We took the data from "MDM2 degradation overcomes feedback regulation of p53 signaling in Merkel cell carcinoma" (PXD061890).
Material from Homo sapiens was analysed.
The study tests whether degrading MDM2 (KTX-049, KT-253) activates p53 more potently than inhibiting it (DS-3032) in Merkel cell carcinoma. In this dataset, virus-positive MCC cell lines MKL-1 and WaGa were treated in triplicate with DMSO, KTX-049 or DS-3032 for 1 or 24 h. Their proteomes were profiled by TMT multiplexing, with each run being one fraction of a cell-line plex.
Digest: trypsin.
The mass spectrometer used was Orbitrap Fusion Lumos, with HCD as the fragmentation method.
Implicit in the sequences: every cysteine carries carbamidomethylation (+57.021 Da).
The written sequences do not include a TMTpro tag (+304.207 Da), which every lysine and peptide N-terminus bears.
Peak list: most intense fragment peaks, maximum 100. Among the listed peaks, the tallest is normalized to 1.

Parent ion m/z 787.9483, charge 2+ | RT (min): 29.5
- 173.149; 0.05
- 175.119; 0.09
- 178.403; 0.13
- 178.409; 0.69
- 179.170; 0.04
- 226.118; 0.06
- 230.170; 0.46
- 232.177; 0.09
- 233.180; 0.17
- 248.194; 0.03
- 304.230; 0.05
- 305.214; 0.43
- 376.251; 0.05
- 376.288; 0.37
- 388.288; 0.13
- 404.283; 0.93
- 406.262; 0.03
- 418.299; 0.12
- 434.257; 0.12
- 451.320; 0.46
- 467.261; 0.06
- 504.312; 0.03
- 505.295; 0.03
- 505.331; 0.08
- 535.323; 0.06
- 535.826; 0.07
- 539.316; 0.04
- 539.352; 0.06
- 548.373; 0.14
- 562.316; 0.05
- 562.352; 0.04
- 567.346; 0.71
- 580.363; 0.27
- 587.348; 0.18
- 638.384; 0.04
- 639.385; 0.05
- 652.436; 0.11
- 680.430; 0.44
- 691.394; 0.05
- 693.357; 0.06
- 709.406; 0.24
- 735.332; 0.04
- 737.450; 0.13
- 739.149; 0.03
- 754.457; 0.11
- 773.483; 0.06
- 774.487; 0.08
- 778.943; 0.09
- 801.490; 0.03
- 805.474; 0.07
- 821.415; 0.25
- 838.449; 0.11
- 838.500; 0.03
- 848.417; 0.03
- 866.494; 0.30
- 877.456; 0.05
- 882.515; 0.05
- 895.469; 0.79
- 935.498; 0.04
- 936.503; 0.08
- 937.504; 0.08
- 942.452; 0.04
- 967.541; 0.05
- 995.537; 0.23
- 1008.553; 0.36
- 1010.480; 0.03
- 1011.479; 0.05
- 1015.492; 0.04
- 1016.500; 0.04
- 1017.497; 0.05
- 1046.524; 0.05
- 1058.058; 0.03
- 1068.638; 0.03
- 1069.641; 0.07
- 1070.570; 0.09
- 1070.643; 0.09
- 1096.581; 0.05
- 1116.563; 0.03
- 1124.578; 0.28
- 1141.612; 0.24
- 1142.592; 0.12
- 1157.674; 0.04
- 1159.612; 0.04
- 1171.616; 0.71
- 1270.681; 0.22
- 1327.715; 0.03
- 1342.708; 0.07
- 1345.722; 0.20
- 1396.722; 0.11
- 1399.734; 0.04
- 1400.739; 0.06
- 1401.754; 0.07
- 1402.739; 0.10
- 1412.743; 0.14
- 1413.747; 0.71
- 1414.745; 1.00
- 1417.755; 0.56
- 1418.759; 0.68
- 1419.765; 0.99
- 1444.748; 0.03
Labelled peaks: {"y1": 451.320, "y2": 580.363, "y3": 709.406, "y4": 838.449, "y5": 895.469, "y6": 1008.553, "y7": 1171.616, "b1": 404.283, "b2": 567.346, "b3": 680.430, "b4": 737.450, "b5": 866.494, "b6": 995.537, "b7": 1124.578, "y2-H2O": 562.352, "y3-H2O": 691.394, "y4-NH3": 821.415, "y5-H2O": 877.456, "a1": 376.288, "a2": 539.352, "a3": 652.436, "a5": 838.500, "a6": 967.541, "a7": 1096.581, "p-H2O++": 778.943, "intact tag": 305.214}
Match: VYIGEEEK (confidence 99%)
Modifications: only the fixed ones | Formula: C59[13C]14H117N11[15N]4O22 | Monoisotopic mass: 1573.8849 Da | Mass error: -1.8 ppm | Intensity explained: 43% | Cleavages seen: 7 of 7 | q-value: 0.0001 | Taxon: Homo sapiens